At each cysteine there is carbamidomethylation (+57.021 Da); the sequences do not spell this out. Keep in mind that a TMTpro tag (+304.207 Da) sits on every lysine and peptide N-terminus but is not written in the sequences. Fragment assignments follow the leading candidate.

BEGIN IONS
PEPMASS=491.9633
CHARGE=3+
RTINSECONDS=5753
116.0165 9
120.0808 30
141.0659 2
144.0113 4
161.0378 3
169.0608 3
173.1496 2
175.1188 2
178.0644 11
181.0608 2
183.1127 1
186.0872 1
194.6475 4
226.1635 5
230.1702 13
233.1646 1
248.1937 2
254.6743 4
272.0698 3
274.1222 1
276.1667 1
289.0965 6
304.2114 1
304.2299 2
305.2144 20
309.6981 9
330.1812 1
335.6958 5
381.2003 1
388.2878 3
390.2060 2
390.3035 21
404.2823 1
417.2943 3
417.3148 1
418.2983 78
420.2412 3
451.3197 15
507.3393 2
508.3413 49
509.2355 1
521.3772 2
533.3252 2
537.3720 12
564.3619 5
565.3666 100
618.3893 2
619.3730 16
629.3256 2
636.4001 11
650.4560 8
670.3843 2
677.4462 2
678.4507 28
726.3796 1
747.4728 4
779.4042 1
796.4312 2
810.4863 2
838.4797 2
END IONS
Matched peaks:
- 451.3197: y1
- 226.1635: y1²⁺
- 508.3413: y2
- 254.6743: y2²⁺
- 636.4001: y3
- 796.4312: y4
- 418.2983: b1
- 565.3666: b2
- 678.4507: b3
- 838.4797: b4
- 618.3893: y3-H2O
- 619.3730: y3-NH3
- 779.4042: y4-NH3
- 390.2060: y4-NH3²⁺
- 390.3035: a1
- 537.3720: a2
- 650.4560: a3
- 810.4863: a4
- 186.0872: QG internal
- 274.1222: LC internal
- 289.0965: CQ internal
- 120.0808: immonium F
- 305.2144: intact tag
Possible sequences:
1) IFLCQGK | firm
Formula: C55[13C]14H114N12[15N]4O16S
Matched intensity: 78%
Order not shown by the fragments: none

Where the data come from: Sample species: Homo sapiens. Enzyme used for proteolysis: trypsin. Recorded with HCD fragmentation (instrument: Orbitrap Exploris 480).